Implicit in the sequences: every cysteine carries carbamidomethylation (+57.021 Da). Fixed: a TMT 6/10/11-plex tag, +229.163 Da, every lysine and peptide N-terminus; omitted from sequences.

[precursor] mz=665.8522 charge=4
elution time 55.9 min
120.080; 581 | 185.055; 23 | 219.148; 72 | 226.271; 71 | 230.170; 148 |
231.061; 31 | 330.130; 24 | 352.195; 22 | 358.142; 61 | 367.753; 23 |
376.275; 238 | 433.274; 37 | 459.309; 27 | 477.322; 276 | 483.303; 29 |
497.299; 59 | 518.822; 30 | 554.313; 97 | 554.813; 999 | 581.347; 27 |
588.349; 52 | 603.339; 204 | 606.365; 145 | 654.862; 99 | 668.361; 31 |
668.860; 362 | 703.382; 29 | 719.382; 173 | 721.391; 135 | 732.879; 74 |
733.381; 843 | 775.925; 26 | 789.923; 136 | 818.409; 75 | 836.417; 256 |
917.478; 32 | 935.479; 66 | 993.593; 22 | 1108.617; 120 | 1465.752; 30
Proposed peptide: KFMQDPMEIFVDDETK - firm, 99%
Mods: only the fixed ones
Chemical formula: C111[13C]12H193N22[15N]3O35S2
Calculated monoisotopic mass: 2659.3846 Da
Precursor error: -1.8 ppm
From protein: Spliceosome RNA helicase DDX39B (DDX39B, Q13838)
Residues: 241-256
Organism: Homo sapiens
Explained peaks:
ion	m/z
immonium F	120.08
cleaved tag	230.17
int DD	231.06
int VDD	330.13
y4-H2O(2+)	352.20
int PME	358.14
b2(2+)	367.75
y1	376.28
b3(2+)	433.27
y2-H2O	459.31
y2	477.32
b4(2+)	497.30
b5(2+)	554.81
y3-H2O	588.35
b6(2+)	603.34
y3	606.37
b7(2+)	668.86
y4-H2O	703.38
y4	721.39
b8(2+)	733.38
b9(2+)	789.92
y5-H2O	818.41
y5	836.42
y6-H2O	917.48
y6	935.48
b4	993.59
b5	1108.62
b8	1465.75

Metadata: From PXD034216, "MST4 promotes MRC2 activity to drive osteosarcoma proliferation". Organism(s): Homo sapiens. Sample conditions: strain: SaOS-2; material: osteosarcoma cells; tmt mix: MST4 overexpression and empty vector control, three replicates each. For digestion, trypsin was used. Which instrument and fragmentation? Orbitrap Fusion and HCD.